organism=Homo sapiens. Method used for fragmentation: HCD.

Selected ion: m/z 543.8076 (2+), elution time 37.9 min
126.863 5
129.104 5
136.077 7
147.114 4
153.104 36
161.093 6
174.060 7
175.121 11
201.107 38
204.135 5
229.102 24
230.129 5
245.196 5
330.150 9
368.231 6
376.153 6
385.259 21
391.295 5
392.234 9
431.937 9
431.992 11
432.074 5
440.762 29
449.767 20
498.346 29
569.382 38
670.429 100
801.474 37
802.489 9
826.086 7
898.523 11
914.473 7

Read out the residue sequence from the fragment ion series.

Neutral precursor mass: 1085.601 Da, from m/z 543.8076 at charge 2+.

y series | from C-terminus | start H2O + H+ (19.018):
y1 175.121: +156.103 = R
y3 385.259: +210.138 = a gap (could be L/I + P, in either order)
y4 498.346: +113.087 = L/I
y5 569.382: +71.036 = A
y6 670.429: +101.047 = T
y7 801.474: +131.045 = M
y8 898.523: +97.049 = P
Going from the last y ion to the whole peptide (MH+): 188.08 = a gap (could be S + T, in either order)

Sequence with mass gaps: [188.08 Da]PMTAL[210.138 Da]R. L stands for leucine or isoleucine, which have the same mass.

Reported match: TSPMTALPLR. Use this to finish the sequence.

Gap 188.08 -> TS (188.080)
Gap 210.138 -> PL (210.137)
The whole peptide comes to 1085.590 Da, against 1085.601 measured.

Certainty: 99%
Marked peaks: 670.429 y6, 569.382 y5, 201.107 internal PM-CO, 801.474 y7, 498.346 y4, 440.762 y8-H2O²⁺, 229.102 internal PM, 385.259 y3, 449.767 y8²⁺, 898.523 y8, 175.121 y1, 392.234 y7-H2O²⁺, 330.150 internal PMT, 368.231 y3-NH3, 161.093 a2